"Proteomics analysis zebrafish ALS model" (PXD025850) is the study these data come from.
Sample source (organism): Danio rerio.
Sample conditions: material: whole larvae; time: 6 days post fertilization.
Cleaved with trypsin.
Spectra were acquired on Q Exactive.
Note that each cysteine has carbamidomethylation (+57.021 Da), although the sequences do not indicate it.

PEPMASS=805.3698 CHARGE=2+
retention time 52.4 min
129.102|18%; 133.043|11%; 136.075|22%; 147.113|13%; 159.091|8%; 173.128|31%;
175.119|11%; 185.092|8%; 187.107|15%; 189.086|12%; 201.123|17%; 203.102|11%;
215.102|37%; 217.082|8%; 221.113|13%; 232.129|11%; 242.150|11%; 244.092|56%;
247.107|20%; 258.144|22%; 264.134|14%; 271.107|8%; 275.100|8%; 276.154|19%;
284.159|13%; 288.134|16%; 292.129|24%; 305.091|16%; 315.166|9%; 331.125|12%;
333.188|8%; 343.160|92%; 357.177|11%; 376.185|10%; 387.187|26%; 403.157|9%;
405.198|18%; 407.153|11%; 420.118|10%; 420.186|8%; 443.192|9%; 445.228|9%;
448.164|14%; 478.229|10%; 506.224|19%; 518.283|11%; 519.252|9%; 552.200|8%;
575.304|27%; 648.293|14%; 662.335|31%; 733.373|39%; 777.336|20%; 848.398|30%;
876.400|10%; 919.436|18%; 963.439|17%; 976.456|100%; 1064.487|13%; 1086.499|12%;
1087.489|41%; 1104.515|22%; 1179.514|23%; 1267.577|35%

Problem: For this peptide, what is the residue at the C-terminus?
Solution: Lysine, K.

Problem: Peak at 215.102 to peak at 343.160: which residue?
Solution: The distance between the peaks is 128.058, which fits the residue mass of glutamine (Q), 128.059.

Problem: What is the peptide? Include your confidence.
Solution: VDQYQGADASGLEEK (high)

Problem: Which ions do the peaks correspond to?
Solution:
mz,ion
147.113,y1
276.154,y2
405.198,y3
518.283,y4
575.304,y5
662.335,y6
733.373,y7
848.398,y8
919.436,y9
976.456,y10
1104.515,y11
1267.577,y12
215.102,b2
343.160,b3
506.224,b4
129.102,y1-18
258.144,y2-18
387.187,y3-18
1086.499,y11-18
1087.489,y11-17
187.107,a2
315.166,a3
478.229,a4
244.092,internal DQ
264.134,internal QY-28
292.129,internal QY
331.125,internal DASG
407.153,internal DQY
420.186,internal QYQ
136.075,imm Y

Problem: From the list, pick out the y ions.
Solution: y1, y2, y3, y4, y5, y6, y7, y8, y9, y10, y11 and y12.

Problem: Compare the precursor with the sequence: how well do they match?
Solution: We calculate m/z 805.3706, so the error is -1.1 ppm.

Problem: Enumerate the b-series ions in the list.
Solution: b2, b3 and b4.